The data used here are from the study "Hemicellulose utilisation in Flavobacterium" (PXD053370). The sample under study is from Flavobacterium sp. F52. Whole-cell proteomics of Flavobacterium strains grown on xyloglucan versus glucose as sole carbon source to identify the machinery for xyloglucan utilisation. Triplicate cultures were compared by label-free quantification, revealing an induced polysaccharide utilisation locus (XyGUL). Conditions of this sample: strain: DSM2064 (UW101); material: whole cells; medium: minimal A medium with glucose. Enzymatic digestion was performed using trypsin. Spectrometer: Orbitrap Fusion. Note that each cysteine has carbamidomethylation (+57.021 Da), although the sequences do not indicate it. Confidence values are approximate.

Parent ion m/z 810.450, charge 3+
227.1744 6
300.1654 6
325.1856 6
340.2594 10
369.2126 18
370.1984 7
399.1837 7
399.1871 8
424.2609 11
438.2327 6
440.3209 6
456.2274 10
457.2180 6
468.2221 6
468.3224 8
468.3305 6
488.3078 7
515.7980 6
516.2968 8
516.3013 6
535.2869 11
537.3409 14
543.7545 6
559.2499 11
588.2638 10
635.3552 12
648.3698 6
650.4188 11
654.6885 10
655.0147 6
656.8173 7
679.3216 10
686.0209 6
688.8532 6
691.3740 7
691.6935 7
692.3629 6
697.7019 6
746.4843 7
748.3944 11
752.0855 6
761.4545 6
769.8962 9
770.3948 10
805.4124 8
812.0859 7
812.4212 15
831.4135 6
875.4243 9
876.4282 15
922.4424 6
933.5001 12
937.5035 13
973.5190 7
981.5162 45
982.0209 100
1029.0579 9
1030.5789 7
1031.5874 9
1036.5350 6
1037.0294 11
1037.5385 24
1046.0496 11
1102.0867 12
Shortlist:
  LLLQPINVLLMDEPTNHLDIK [good, 90%]
Mods: none | Calculated mass: 2428.3400 Da | Explained intensity: 40% | Bond coverage: 7 of 20 | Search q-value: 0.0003 | Neutral mass: 2428.328 Da | Order not fixed by the main ion series: P5-V8, M11-E13, P14-H17, L18-K21
Identified fragments: 227.1744 b2 | 340.2594 b3 | 440.3209 a4 | 468.3224 b4 | 488.3078 y4 | 656.8173 y11++ | 769.8962 y13++ | 770.3948 y13++ M+1 | 937.5035 y8 | 981.5162 y17++ | 982.0209 y17++ M+1 | 1036.5350 y18-H2O++ | 1037.0294 y18-NH3++ | 1037.5385 y18-NH3++ M+1 | 1102.0867 y19++